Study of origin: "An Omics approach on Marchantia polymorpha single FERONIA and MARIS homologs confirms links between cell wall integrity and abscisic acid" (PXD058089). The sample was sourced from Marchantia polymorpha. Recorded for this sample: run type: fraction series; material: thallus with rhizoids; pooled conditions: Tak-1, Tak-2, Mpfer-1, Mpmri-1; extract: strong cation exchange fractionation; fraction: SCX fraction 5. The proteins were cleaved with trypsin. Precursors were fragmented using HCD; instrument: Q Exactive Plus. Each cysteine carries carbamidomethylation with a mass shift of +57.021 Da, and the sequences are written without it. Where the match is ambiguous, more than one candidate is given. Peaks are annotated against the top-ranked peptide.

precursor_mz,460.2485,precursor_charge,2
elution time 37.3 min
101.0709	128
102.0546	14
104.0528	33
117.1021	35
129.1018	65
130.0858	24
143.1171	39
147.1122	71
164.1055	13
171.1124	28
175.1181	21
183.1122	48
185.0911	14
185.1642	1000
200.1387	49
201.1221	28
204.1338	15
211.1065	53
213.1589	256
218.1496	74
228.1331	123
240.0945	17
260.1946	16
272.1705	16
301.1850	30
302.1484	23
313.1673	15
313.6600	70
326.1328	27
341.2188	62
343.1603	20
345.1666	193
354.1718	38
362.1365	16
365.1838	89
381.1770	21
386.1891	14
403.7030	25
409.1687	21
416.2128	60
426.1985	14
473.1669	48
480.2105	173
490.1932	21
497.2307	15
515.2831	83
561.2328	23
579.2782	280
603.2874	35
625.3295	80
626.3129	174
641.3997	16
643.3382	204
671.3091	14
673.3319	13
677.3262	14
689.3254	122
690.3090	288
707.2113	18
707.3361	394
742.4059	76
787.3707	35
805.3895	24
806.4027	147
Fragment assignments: 147.1122 y1; 218.1496 y2; 365.1838 y3; 480.2105 y4; 579.2782 y5; 707.3361 y6; 354.1718 y6²⁺; 806.4027 y7; 403.7030 y7²⁺; 213.1589 b2; 341.2188 b3; 129.1018 y1-H2O; 130.0858 y1-NH3; 200.1387 y2-H2O; 201.1221 y2-NH3; 301.1850 y3-CH4SO; 416.2128 y4-CH4SO; 515.2831 y5-CH4SO; 643.3382 y6-CH4SO; 689.3254 y6-H2O; 690.3090 y6-NH3; 345.1666 y6-H2O²⁺; 742.4059 y7-CH4SO; 185.1642 a2; 228.1331 int(VQ); 343.1603 int(QVD); 362.1365 int(VDM[Oxidation]); 490.1932 int(QVDM[Oxidation]); 101.0709 imm(Q); 104.0528 imm(M)
Sequence: IVQVDM[Oxidation]AK
Conf.: 99%
Could also be: none
Modifications: oxidation on M6
Formula: C39H70N10O13S
Calculated monoisotopic mass: 918.4845 Da
Precursor error: -2.2 ppm
Cleavages seen: 7 of 7
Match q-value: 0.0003
Protein's organism: Marchantia polymorpha
Observed mass: 918.482 Da